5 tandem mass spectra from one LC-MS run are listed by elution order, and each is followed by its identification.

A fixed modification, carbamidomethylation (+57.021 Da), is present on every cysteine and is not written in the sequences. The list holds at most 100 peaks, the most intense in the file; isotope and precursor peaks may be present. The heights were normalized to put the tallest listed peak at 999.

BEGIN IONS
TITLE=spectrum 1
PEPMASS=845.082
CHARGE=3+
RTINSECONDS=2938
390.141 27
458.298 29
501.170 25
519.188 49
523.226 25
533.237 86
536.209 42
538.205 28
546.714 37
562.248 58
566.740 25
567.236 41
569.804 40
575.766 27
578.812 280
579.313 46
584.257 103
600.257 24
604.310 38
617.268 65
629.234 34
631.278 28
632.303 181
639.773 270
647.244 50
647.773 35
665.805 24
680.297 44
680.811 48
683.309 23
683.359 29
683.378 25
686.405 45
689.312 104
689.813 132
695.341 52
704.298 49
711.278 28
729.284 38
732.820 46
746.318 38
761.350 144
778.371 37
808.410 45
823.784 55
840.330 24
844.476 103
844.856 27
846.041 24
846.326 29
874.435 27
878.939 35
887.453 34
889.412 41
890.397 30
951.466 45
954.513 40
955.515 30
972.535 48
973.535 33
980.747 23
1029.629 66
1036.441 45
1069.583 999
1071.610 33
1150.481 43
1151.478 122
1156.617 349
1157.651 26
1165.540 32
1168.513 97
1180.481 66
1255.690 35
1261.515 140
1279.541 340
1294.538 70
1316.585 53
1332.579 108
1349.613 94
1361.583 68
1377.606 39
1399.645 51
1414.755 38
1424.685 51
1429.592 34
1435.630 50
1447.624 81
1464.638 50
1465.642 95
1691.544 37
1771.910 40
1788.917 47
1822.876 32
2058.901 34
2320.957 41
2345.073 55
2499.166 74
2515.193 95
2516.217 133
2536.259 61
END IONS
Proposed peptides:
  AVSQM[Oxidation]VEQM[Oxidation]NQVSPQGTEVTLPK (confidence 0.99)
Fragment matches: 458.298 is y4; 686.405 is y6; 972.535 is y9; 1069.583 is y10; 1156.617 is y11; 578.812 is y11²⁺; 1255.690 is y12; 951.466 is y17²⁺; 533.237 is b5; 632.303 is b6; 761.350 is b7; 889.412 is b8; 1036.441 is b9; 1150.481 is b10; 1377.606 is b12; 1464.638 is b13; 954.513 is y9-H2O; 569.804 is y11-H2O²⁺; 683.378 is y13-H2O²⁺; 1261.515 is b11-NH3; 1447.624 is b13-NH3; 2058.901 is b19-NH3; 604.310 is a6; 1349.613 is a12; 390.141 is internal QM[Oxidation]N; 519.188 is internal EQM[Oxidation]N; 579.313 is y11²⁺ isotope; 955.515 is y9-H2O isotope; 973.535 is y9 isotope

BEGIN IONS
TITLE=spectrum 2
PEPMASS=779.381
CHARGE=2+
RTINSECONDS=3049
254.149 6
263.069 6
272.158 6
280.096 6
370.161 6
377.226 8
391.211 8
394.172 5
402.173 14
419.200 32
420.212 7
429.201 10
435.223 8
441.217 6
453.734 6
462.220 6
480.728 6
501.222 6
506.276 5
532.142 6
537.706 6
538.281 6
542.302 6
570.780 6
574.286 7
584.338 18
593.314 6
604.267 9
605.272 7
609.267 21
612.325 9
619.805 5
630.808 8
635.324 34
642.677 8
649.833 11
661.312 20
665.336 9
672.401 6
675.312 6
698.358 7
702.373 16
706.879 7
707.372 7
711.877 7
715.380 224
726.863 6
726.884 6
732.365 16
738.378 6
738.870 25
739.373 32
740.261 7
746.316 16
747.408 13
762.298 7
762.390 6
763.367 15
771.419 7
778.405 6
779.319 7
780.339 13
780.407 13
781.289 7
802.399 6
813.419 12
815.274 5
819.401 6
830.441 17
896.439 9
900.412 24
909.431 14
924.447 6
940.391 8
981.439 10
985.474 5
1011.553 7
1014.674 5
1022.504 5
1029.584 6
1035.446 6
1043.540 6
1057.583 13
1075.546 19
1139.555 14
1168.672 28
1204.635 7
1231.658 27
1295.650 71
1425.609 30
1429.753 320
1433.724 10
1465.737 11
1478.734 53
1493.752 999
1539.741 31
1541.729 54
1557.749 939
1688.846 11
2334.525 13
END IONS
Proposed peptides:
  FDRPFM[Oxidation]VIVM[Oxidation]DR (confidence 0.90)
Fragment matches: 1139.555 is y9; 1295.650 is y10; 419.200 is b3; 909.431 is b7; 1022.504 is b8; 1231.658 is y10-CH4SO; 402.173 is b3-NH3; 1057.583 is b9-CH4SO; 391.211 is a3; 1557.749 is parent

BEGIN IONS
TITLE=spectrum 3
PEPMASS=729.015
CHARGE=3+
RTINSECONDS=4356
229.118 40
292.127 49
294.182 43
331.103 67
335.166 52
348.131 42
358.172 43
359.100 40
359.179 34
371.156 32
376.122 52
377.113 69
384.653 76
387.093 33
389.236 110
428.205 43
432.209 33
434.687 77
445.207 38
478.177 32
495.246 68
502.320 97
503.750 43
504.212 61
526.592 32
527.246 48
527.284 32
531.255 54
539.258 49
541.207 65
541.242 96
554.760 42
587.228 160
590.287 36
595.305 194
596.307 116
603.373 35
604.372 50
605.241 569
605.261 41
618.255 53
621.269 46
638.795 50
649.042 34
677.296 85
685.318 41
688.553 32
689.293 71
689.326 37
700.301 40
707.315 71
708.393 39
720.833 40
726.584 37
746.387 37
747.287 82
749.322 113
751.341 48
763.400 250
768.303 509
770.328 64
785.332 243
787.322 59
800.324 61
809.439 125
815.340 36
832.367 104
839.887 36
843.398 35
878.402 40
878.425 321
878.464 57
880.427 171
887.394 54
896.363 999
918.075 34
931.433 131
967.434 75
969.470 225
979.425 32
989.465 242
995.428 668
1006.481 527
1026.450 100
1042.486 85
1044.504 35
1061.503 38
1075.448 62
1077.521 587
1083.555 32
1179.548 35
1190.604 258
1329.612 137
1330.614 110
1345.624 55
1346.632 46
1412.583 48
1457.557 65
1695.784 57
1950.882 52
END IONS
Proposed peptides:
  M[Oxidation]PLSCYQVLAQDCTIELK (confidence 0.99)
Fragment matches: 389.236 is y3; 502.320 is y4; 603.373 is y5; 763.400 is y6; 878.425 is y7; 1006.481 is y8; 503.750 is y8²⁺; 1077.521 is y9; 539.258 is y9²⁺; 1190.604 is y10; 358.172 is b3; 445.207 is b4; 605.241 is b5; 768.303 is b6; 896.363 is b7; 995.428 is b8; 1179.548 is b10; 989.465 is y8-NH3; 294.182 is b3-CH4SO; 541.242 is b5-CH4SO; 587.228 is b5-H2O; 832.367 is b7-CH4SO; 931.433 is b8-CH4SO; 967.434 is a8; 292.127 is internal YQ; 359.100 is internal DCT-H2O; 377.113 is internal DCT; 504.212 is internal CTIE; 621.269 is internal PLSCY; 749.322 is internal PLSCYQ

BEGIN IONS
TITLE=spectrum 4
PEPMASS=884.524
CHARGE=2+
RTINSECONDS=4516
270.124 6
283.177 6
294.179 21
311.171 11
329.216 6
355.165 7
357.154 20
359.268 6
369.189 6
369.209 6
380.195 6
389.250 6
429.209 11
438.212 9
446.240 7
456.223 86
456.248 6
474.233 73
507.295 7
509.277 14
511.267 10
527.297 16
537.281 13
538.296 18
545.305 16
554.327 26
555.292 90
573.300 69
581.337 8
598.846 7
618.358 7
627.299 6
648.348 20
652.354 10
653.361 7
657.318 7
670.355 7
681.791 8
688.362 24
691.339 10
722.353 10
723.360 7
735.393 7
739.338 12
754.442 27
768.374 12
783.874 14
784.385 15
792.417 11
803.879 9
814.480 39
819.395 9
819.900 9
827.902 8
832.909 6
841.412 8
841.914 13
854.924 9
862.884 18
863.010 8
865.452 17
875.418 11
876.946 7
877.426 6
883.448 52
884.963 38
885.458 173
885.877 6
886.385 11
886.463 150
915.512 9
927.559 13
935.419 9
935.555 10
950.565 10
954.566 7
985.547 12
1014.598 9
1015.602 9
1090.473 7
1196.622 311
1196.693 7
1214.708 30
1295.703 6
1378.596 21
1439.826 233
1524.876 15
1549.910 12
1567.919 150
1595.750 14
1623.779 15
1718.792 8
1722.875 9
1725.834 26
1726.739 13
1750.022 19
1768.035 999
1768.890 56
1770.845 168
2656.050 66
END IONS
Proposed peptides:
  TVKPGASLSLPVLNFPK (confidence 0.90)
Fragment matches: 618.358 is y5; 814.480 is y7; 927.559 is y8; 1014.598 is y9; 1214.708 is y11; 1439.826 is y14; 1567.919 is y15; 329.216 is b3; 554.327 is b6; 754.442 is b8; 954.566 is b10; 1524.876 is b15; 1196.693 is y11-H2O; 598.846 is y11-H2O²⁺; 1549.910 is y15-H2O; 369.209 is b8-NH3²⁺; 1768.035 is parent; 1015.602 is y9 isotope
Probably mixed in: VSWTVPNVPTPSDITR, 2+, precursor 884.97. Ions: 389.250 is y3; 474.233 is b4; 573.300 is b5; 670.355 is b6; 688.362 is y6; 886.463 is y8; 1196.622 is y11

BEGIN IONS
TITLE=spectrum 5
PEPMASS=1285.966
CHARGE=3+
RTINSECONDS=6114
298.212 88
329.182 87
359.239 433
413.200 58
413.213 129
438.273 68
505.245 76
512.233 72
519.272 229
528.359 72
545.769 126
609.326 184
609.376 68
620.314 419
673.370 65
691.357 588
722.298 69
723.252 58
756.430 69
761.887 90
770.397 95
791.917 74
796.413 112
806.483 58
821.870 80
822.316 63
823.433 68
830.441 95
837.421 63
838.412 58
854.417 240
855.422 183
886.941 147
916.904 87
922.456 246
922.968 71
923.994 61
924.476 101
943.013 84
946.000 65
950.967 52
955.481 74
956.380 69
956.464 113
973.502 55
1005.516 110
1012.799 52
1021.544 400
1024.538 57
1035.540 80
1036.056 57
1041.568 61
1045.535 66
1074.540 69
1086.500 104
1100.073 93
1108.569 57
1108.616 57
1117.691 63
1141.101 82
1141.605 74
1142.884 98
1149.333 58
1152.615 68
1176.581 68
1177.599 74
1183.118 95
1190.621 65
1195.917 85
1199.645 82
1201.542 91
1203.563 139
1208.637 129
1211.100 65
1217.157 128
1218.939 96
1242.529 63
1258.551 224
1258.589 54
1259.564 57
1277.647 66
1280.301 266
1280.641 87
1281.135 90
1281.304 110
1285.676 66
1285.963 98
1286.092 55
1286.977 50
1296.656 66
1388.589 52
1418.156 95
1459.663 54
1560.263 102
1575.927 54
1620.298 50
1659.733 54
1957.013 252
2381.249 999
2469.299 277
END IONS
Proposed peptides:
  ANQVPQAQAISVETTAYALLQTVAEGDMTYATCIAR (confidence 0.90)
Fragment matches: 359.239 is y3; 519.272 is y4; 620.314 is y5; 691.357 is y6; 854.417 is y7; 955.481 is y8; 1086.500 is y9; 1201.542 is y10; 1258.551 is y11; 1418.156 is y26²⁺; 413.213 is b4; 837.421 is b8; 1021.544 is b10; 1108.569 is b11; 1957.013 is b19; 2469.299 is b24; 1190.621 is b12-NH3; 2381.249 is b23-NH3; 1280.301 is parent-NH3³⁺; 1285.963 is parent³⁺; 298.212 is internal ALL; 329.182 is internal QTV; 855.422 is y7 isotope; 1259.564 is y11 isotope; 1280.641 is parent-NH3³⁺ isotope

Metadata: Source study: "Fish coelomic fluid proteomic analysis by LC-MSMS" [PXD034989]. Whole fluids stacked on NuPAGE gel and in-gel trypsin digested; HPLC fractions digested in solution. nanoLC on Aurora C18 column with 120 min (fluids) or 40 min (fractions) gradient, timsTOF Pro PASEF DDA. The peptides result from digestion with trypsin. Mass spectrometer: timsTOF Pro.